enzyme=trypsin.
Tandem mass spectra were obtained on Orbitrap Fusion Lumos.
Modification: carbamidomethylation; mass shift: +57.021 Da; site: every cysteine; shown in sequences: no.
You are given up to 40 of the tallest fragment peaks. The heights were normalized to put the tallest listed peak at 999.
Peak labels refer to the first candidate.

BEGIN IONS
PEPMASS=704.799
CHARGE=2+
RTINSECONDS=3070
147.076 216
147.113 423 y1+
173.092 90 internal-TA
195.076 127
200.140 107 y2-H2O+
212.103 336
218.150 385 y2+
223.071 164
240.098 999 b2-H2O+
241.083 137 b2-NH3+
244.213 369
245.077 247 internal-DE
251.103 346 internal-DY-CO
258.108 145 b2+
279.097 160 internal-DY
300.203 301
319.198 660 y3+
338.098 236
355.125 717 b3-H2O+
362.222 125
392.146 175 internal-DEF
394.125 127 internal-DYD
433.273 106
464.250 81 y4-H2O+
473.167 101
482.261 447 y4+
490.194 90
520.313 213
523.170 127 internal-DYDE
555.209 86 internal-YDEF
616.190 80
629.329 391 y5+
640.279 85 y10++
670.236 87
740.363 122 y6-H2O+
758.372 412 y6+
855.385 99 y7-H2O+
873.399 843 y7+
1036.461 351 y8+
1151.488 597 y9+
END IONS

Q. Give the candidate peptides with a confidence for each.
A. EQDYDEFYTAK [almost certain]

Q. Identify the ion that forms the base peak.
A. At m/z 240.098 the ion is b2-H2O+, which denotes the first 2 residues (EQ), charge 1+ after loss of water.

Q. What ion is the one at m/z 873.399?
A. That peak, m/z 873.399, is y7+: the last 7 residues (DEFYTAK), charge 1+.

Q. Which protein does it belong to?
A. Myosin heavy chain (EHI_110180, C4LU72), residues 56 to 66.

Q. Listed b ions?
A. b2.